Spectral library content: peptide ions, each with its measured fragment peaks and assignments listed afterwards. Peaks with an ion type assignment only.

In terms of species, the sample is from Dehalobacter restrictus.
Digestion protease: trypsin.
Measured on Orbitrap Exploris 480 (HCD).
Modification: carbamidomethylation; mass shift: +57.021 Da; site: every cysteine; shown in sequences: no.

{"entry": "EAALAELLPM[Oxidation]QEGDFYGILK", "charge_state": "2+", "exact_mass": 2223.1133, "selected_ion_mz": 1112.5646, "peak_list": [[185.128,96,"AL internal"],[201.087,218,"b(2)"],[243.134,73,"EL internal"],[245.096,58,"PM[Oxidation] internal"],[254.114,71,"b(3)-H2O"],[256.166,118,"AAL internal"],[260.197,107,"y(2)"],[272.124,384,"b(3)"],[314.171,350,"LAE internal"],[327.203,82,"AALA internal"],[357.213,104,"a(4)"],[367.197,197,"b(4)-H2O"],[373.154,71,"PM[Oxidation]Q internal"],[385.208,325,"b(4)"],[427.255,144,"LAEL internal"],[428.252,95,"a(5)"],[430.302,132,"y(4)"],[438.234,185,"b(5)-H2O"],[453.272,92,"ELLP internal"],[456.245,287,"b(5)"],[502.196,87,"PM[Oxidation]QE internal"],[557.293,108,"a(6)"],[567.277,207,"b(6)-H2O"],[585.287,574,"b(6)"],[593.365,114,"y(5)"],[670.377,123,"a(7)"],[674.244,116,"PM[Oxidation]QEGD internal"],[680.361,87,"b(7)-H2O"],[698.371,429,"b(7)"],[707.339,150,"y(12)++"],[740.431,308,"y(6)"],[811.455,70,"b(8)"],[912.482,158,"y(8)"],[1041.526,88,"y(9)"],[1152.560,66,"y(10)-NH3"],[1169.584,77,"y(10)"],[1349.673,1000,"y(12)-CH4SO"],[1413.671,929,"y(12)"],[1462.756,142,"y(13)-CH4SO"],[1526.755,146,"y(13)"],[1575.841,57,"y(14)-CH4SO"]]}
Posterior probability: 99%

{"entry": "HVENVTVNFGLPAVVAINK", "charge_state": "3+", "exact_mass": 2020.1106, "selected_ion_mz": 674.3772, "peak_list": [[110.071,90,"Imm-H"],[120.081,575,"Imm-F"],[129.102,53,"y(1)-H2O"],[141.102,119,"PA-CO internal"],[147.113,51,"y(1)"],[169.097,235,"PA internal"],[201.123,42,"VT internal"],[209.140,49,"a(2)"],[214.119,103,"NV internal"],[234.124,62,"NF-CO internal"],[237.135,125,"b(2)"],[244.130,38,"y(2)-NH3"],[261.156,153,"y(2)"],[262.119,172,"NF internal"],[268.166,238,"GLP internal"],[270.182,41,"AVV internal"],[315.167,41,"NVT internal"],[319.140,115,"NFG internal"],[331.667,259,"b(6)-H2O++"],[339.203,92,"GLPA internal"],[340.672,91,"b(6)++"],[366.177,39,"b(3)"],[367.233,147,"PAVV internal"],[374.240,116,"y(3)"],[381.201,186,"b(7)-H2O++"],[390.205,46,"b(7)++"],[406.255,494,"y(8)++"],[438.271,417,"PAVVA internal"],[445.277,246,"y(4)"],[447.227,74,"b(8)++"],[480.220,148,"b(4)"],[520.761,144,"b(9)++"],[540.760,64,"b(10)-NH3++"],[544.345,186,"y(5)"],[549.269,37,"b(10)++"],[551.294,76,"a(5)"],[551.354,170,"PAVVAI internal"],[579.288,345,"b(5)"],[643.413,221,"y(6)"],[662.325,365,"b(6)-H2O"],[680.336,275,"b(6)"],[714.450,180,"y(7)"],[751.407,42,"a(7)"],[761.393,187,"b(7)-H2O"],[779.403,238,"b(7)"],[794.481,38,"y(8)-NH3"],[811.503,1000,"y(8)"],[876.428,38,"b(8)-NH3"],[893.447,395,"b(8)"],[924.587,54,"y(9)"],[981.608,172,"y(10)"],[1040.517,36,"b(9)"],[1080.515,119,"b(10)-NH3"],[1097.536,325,"b(10)"],[1128.677,52,"y(11)"],[1182.625,37,"a(11)"],[1193.596,51,"b(11)-NH3"],[1210.624,95,"b(11)"]]}
Posterior probability: 99%

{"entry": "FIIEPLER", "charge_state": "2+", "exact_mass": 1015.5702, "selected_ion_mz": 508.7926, "peak_list": [[120.081,590,"Imm-F"],[175.119,144,"y(1)"],[183.149,17,"PL-CO internal"],[199.180,37,"II-CO internal"],[211.144,22,"PL internal"],[215.139,73,"IE-CO internal"],[227.175,22,"II internal"],[233.165,783,"a(2)"],[243.134,68,"IE internal"],[257.653,80,"y(4)++"],[261.160,240,"b(2)"],[287.135,19,"y(2)-NH3"],[304.161,25,"y(2)"],[340.187,31,"IEP internal"],[374.244,17,"b(3)"],[400.219,12,"y(3)-NH3"],[417.246,15,"y(3)"],[497.271,111,"y(4)-NH3"],[514.298,721,"y(4)"],[625.330,63,"y(5)-H2O"],[643.340,307,"y(5)"],[738.413,13,"y(6)-H2O"],[739.403,12,"y(6)-NH3"],[756.424,1000,"y(6)"],[869.508,60,"y(7)"]]}
Posterior probability: 99%

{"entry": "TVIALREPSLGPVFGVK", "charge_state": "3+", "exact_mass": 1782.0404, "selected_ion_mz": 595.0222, "peak_list": [[120.081,50,"Imm-F"],[129.102,91,"y(1)-H2O"],[130.086,61,"y(1)-NH3"],[147.113,116,"y(1)"],[155.081,13,"GP internal"],[157.133,24,"IA-CO internal"],[169.134,30,"PV-CO internal"],[173.128,1000,"a(2)"],[185.128,29,"IA internal"],[197.128,15,"PV internal"],[201.123,304,"b(2)"],[246.181,35,"y(2)"],[303.203,89,"y(3)"],[314.208,24,"b(3)"],[323.700,18,"y(6)++"],[401.217,12,"GPVF internal"],[450.271,127,"y(4)"],[454.314,19,"IALR internal"],[470.273,12,"ALRE internal"],[549.340,15,"y(5)"],[643.366,26,"y(12)++"],[646.392,53,"y(6)"],[699.909,101,"y(13)++"],[703.413,99,"y(7)"],[735.427,286,"y(14)++"],[782.961,18,"y(15)-H2O++"],[783.466,28,"b(7)"],[791.969,582,"y(15)++"],[816.497,25,"y(8)"],[852.531,20,"a(8)"],[880.525,39,"b(8)"],[903.530,18,"y(9)"],[949.544,18,"b(9)-H2O"],[967.557,16,"b(9)"],[1000.582,48,"y(10)"],[1129.627,16,"y(11)"]]}
Posterior probability: 99%